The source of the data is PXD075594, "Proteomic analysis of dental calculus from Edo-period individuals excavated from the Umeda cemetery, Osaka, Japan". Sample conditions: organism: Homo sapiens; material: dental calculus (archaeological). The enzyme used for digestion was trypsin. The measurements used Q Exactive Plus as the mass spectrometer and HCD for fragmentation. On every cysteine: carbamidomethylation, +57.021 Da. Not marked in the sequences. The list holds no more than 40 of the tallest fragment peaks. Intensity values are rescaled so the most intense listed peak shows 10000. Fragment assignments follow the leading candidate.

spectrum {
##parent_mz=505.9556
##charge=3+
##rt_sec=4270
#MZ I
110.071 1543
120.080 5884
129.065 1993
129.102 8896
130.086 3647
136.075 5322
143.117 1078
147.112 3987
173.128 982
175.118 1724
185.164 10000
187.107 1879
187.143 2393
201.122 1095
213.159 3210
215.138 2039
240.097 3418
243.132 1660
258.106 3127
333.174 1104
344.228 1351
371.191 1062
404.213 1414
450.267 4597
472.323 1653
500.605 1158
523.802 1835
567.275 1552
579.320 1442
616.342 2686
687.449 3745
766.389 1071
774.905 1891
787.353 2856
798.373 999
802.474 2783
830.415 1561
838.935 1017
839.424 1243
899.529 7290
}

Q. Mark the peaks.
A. 120.080: F immonium; 175.118: y1; 185.164: a2; 213.159: b2; 215.138: internal LE-28; 240.097: internal EQ-18; 243.132: internal LE; 258.106: internal EQ; 344.228: y6^2; 371.191: internal LEQ; 450.267: y8^2; 472.323: y4; 523.802: y9^2; 579.320: y10-17^2; 687.449: y6; 802.474: y7; 899.529: y8

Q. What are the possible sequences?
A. VLEQFPN(+0.98)SKVVVR
Est. probability: 99%

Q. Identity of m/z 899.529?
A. What appears at m/z 899.529 is y8, namely the last 8 residues (PNSKVVVR), charge 1+.

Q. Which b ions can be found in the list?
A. b2.